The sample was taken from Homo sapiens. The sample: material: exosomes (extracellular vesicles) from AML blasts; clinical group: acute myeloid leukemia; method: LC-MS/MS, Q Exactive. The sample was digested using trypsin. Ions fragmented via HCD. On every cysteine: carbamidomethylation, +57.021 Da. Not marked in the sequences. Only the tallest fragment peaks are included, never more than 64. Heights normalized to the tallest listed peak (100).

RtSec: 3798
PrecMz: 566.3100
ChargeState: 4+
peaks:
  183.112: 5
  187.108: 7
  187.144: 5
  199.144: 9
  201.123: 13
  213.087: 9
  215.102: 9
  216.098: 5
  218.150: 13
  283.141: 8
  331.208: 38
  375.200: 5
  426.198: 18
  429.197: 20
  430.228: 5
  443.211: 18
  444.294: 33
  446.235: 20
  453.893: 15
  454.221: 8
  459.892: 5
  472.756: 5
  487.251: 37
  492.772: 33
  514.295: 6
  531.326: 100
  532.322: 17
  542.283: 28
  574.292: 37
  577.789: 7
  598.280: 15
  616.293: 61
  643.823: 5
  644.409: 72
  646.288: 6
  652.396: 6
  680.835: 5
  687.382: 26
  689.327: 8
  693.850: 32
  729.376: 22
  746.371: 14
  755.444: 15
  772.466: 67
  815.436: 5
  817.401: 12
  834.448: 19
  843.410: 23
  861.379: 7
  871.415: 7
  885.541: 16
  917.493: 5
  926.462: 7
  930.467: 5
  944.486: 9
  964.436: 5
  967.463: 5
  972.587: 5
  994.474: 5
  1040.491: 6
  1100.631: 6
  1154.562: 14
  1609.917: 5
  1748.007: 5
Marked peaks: 199.144 [b_2], 331.208 [y_3], 444.294 [y_4], 472.756 [b_8^2], 514.295 [y_5-NH3], 531.326 [y_5], 644.409 [y_6], 652.396 [b_6], 680.835 [b_12-NH3^2], 689.327 [b_12^2], 755.444 [y_7-NH3], 772.466 [y_7], 885.541 [y_8], 972.587 [y_9], 1100.631 [y_10]
Candidates, best first:
- VVKPLDYEAM[Oxidation]QSLQLSIGVR | 0.99
Formula: C100H168N26O31S
Calculated mass: 2261.2090 Da
Precursor mass error: +0.9 ppm
Intensity explained: 37%
Cleavages seen: 11 of 19
Organism: Homo sapiens